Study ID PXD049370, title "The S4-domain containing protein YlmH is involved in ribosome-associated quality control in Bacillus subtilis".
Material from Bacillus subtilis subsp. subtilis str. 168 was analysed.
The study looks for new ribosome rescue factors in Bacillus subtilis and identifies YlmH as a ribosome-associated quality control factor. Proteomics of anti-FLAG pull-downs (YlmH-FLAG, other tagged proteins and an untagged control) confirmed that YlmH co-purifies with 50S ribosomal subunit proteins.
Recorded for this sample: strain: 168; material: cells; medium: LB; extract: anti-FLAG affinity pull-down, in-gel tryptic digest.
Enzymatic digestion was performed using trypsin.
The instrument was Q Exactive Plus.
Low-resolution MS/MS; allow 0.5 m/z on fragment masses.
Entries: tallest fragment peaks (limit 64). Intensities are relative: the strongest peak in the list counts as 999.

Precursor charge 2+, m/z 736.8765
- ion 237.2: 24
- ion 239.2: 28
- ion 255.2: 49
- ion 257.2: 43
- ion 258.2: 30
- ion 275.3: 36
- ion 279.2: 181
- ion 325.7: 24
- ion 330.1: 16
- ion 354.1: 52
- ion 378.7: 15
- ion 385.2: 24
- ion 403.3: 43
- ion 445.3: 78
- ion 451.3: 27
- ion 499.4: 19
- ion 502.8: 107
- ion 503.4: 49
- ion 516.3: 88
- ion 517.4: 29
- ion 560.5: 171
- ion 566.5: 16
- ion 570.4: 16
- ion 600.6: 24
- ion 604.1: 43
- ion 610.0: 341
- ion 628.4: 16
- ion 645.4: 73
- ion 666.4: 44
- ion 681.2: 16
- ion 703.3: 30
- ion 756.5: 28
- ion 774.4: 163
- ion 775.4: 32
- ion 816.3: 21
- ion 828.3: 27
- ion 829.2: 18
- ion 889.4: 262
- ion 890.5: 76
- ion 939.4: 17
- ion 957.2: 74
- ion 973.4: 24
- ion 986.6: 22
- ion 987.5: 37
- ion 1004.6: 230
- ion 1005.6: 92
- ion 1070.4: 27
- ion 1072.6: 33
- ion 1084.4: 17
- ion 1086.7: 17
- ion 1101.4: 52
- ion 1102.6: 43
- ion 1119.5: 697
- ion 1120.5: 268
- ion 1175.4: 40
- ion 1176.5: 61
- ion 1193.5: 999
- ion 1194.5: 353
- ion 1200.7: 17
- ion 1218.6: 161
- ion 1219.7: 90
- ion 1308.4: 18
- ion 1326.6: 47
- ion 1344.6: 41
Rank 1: [+27.9949]-ILVDDDEELKQK (prob. 80%) / something else (prob. 20%)
Precursor neutral mass: 1471.738 Da
Labelled peaks:
* 1119.5 = y9
* 610.0 = y10++
* 1120.5 = y9 isotope
* 889.4 = y7
* 1004.6 = y8
* 560.5 = y9++
* 774.4 = y6
* 1218.6 = y10
* 502.8 = y8++
* 1005.6 = y8 isotope
* 1219.7 = y10 isotope
* 516.3 = y4
* 445.3 = y7++
* 890.5 = y7 isotope
* 645.4 = y5
* 1101.4 = y9-H2O
* 354.1 = b3
* 255.2 = b2
* 1326.6 = b11
* 666.4 = y11++
* 403.3 = y3
* 257.2 = y2-H2O
* 987.5 = y8-NH3
* 275.3 = y2
* 775.4 = y6 isotope
* 517.4 = y4 isotope
* 756.5 = y6-H2O
* 828.3 = b7
* 451.3 = b4-H2O
* 1070.4 = b9
* 385.2 = y3-H2O
* 237.2 = b2-H2O
* 986.6 = y8-H2O
* 829.2 = b7 isotope
* 939.4 = b8-H2O